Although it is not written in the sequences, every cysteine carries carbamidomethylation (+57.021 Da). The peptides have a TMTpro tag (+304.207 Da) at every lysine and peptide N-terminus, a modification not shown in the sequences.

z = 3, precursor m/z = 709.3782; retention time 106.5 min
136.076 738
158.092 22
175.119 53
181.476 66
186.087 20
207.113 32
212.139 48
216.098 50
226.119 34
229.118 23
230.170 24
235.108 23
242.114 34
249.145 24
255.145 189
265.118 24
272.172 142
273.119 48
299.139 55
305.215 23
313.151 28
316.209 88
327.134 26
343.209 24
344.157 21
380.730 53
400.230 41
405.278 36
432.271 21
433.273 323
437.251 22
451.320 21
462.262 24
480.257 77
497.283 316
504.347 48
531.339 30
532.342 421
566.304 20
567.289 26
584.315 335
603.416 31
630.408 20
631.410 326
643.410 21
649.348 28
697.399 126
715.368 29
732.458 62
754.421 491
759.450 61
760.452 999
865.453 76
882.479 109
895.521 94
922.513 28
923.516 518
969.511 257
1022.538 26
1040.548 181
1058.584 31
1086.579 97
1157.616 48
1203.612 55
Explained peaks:
- y1, 175.119
- y2, 272.172
- y3, 343.209
- y4, 400.230
- y5, 497.283
- y5^2, 249.145
- y6, 584.315
- y7, 697.399
- y8, 754.421
- y9, 882.479
- y10, 969.511
- y11, 1040.548
- y12, 1203.612
- b1, 433.273
- b2, 532.342
- b3, 631.410
- b4, 760.452
- b5, 923.516
- b6, 1086.579
- b7, 1157.616
- y1-NH3, 158.092
- y2-NH3, 255.145
- y5-NH3, 480.257
- y6-H2O, 566.304
- y6-NH3, 567.289
- y9-NH3, 865.453
- y11-H2O, 1022.538
- a1, 405.278
- a2, 504.347
- a3, 603.416
- a4, 732.458
- a5, 895.521
- a6, 1058.584
- int. QG, 186.087
- int. YA-CO, 207.113
- int. SQ, 216.098
- int. PGA, 226.119
- int. VE, 229.118
- int. YA, 235.108
- int. SPG, 242.114
- int. SQG, 273.119
- int. YY-CO, 299.139
- int. SPGA, 313.151
- int. YY, 327.134
- int. ASQG, 344.157
- imm. Y, 136.076
- cleaved tag, 305.215
Peptide: QVVEYYASQGISPGAPR - 99%
Mods: only the fixed ones
Chemical formula: C89[13C]7H149N23[15N]2O29
Bond coverage: 16 of 16
Neutral mass: 2125.113 Da

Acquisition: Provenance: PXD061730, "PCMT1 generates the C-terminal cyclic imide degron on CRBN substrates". Organisms in this study: Homo sapiens and Mus musculus. Experimental condition: run type: fraction series; material: hippocampus; tmt channels: wild type and Crbn knockout mice (4 each); fraction: 14. Peptides were generated by digestion with trypsin. The mass spectrometer used was Orbitrap Eclipse, with HCD as the fragmentation method.